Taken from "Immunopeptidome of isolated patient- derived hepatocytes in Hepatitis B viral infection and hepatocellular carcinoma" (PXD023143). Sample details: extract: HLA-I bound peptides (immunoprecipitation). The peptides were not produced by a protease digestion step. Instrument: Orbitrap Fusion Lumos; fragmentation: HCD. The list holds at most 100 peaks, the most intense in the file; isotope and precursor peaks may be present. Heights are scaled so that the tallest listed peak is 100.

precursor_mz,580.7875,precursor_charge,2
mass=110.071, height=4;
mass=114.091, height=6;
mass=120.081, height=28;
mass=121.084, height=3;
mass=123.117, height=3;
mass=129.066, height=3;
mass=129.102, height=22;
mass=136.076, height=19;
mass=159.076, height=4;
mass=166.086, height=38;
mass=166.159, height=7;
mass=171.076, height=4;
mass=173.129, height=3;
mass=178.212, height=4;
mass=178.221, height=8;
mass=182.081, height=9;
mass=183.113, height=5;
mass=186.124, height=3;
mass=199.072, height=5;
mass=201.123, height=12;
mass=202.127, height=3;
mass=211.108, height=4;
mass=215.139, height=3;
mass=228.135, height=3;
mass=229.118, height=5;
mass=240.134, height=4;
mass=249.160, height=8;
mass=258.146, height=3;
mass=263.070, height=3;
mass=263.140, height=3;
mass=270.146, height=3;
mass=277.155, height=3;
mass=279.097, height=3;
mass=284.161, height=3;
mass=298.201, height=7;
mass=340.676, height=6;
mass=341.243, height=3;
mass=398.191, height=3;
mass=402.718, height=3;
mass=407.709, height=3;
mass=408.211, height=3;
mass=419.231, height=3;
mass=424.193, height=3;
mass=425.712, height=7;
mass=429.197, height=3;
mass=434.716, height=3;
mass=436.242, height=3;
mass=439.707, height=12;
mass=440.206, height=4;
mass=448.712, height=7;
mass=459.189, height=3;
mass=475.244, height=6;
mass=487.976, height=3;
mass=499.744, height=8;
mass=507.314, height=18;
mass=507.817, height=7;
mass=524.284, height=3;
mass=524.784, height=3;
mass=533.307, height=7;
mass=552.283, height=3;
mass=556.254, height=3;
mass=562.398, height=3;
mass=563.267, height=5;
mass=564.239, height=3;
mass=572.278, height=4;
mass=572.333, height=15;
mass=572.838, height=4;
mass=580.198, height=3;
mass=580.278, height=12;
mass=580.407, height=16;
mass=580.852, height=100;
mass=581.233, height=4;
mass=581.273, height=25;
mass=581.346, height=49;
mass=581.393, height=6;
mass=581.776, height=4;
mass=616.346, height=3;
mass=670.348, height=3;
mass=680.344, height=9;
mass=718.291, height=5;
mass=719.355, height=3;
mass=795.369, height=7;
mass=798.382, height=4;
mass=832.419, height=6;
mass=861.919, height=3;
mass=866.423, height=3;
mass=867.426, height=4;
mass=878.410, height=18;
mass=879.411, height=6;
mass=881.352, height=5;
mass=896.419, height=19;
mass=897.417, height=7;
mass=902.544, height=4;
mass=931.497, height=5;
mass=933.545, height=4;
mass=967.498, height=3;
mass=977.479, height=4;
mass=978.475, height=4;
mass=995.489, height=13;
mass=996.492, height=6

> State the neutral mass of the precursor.
Take the m/z, subtract 1.00728, multiply what remains by 2, and you get 1159.560 Da.

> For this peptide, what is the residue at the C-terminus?
Phenylalanine (F).

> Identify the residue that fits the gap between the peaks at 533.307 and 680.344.
The gap equals 147.037 and corresponds to methionine (M) with oxidation, which has a residue mass of 147.035.

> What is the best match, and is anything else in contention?
KQYIM[Oxidation]DTVF 99%

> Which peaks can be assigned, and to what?
120.081  imm. F
121.084  imm. F isotope
136.076  imm. Y
166.086  y1
240.134  b2-NH3
340.676  b5++
398.191  b6++
424.193  internal YIM[Oxidation]
439.707  b7-H2O++
440.206  b7-H2O++ isotope
448.712  b7++
533.307  b4
572.278  precursor-NH3++
616.346  b5-CH4SO
680.344  b5
795.369  b6
832.419  b7-CH4SO
878.410  b7-H2O
879.411  b7-H2O isotope
896.419  b7
897.417  b7 isotope
967.498  a8
977.479  b8-H2O
978.475  b8-H2O isotope
995.489  b8
996.492  b8 isotope

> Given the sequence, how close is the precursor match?
The m/z calculates to 580.7864, so the error is +1.8 ppm.